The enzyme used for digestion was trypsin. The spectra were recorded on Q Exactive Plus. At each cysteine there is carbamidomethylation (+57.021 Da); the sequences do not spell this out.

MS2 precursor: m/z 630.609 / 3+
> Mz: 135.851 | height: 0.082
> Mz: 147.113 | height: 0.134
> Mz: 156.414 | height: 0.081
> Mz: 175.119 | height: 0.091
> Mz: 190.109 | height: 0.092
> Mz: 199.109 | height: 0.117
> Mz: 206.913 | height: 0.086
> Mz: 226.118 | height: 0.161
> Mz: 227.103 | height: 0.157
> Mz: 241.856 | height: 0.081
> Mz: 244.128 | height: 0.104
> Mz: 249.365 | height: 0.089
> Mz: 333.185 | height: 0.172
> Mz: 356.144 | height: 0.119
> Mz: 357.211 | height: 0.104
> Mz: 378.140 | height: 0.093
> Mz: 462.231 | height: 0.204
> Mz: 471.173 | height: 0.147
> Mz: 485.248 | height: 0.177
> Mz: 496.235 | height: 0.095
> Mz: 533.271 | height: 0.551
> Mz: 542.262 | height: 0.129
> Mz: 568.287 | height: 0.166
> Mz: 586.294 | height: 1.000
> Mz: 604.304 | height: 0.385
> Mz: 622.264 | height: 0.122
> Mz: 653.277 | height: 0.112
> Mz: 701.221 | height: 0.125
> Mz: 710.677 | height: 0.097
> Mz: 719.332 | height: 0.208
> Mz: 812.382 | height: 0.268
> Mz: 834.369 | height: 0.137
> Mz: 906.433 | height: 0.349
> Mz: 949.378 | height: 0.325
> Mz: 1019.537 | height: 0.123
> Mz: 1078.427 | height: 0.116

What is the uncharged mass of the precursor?
A neutral mass of 1888.805 Da follows from (m/z − 1.00728) × 3.

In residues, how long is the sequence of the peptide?
17 residues.

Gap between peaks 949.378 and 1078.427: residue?
The gap is 129.049, which matches glutamate (E), residue mass 129.043.

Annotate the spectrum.
175.119  y1 +R
333.185  y3 +AS
462.231  y4 +E
533.271  y5 +A
604.304  y6 +A
719.332  y7 +D
834.369  y8 +D
949.378  y9 +D
1078.427  y10 +E
485.248  b4
586.294  b5 +T
812.382  b7 +PE
568.287  b5-H2O
199.109  int(TP)
227.103  int(PE)
356.144  int(PEE)
471.173  int(PEED)
701.221  int(PEEDDD)

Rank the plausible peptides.
- RQEATPEEDDDAAEASR - high, 99%

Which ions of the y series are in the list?
y1, y3, y4, y5, y6, y7, y8, y9 and y10.

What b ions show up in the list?
b4, b5 and b7.